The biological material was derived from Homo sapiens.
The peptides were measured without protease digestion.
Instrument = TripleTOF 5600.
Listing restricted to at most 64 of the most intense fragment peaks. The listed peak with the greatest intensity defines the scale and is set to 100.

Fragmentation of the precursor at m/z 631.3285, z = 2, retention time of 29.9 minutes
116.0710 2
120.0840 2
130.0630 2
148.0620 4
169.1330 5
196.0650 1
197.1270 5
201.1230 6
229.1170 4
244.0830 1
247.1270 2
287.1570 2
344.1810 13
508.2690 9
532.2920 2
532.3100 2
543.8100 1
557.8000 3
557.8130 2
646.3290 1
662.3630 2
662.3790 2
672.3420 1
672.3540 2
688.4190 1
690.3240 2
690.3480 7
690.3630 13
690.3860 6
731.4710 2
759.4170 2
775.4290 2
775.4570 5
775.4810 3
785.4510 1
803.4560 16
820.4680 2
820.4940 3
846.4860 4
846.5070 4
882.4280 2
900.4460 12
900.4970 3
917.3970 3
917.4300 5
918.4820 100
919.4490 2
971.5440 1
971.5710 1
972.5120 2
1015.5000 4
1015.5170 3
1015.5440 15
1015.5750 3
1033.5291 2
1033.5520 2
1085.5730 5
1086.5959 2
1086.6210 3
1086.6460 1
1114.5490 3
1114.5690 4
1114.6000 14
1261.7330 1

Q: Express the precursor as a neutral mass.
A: Taking the proton mass 1.00728 off the m/z and then multiplying by 2 gives 1260.642 Da.

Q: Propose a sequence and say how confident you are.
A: DLFRGTLDPVE
Probability correct: 0.99
Could also be: none

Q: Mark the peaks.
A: 148.0620 = y(1) +E, 247.1270 = y(2) +V, 344.1810 = y(3) +P, 1033.5291 = y(9), 229.1170 = b(2) +DL, 532.2920 = b(4) +FR, 690.3630 = b(6) +GT, 803.4560 = b(7) +L, 918.4820 = b(8) +D, 1015.5170 = b(9) +P, 508.2690 = b(9)++, 1114.6000 = b(10) +V, 557.8000 = b(10)++, 672.3420 = b(6)-H2O, 785.4510 = b(7)-H2O, 900.4460 = b(8)-H2O, 201.1230 = a(2), 662.3630 = a(6), 775.4570 = a(7), 1086.5959 = a(10), 169.1330 = internal-PV-CO, 197.1270 = internal-PV, 120.0840 = imm F

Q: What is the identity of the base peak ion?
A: Assignment for m/z 918.4820: b(8), i.e. the first 8 residues (DLFRGTLD), charge 1+.

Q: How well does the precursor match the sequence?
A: The mass error is +5.9 ppm, as the calculated m/z is 631.3248.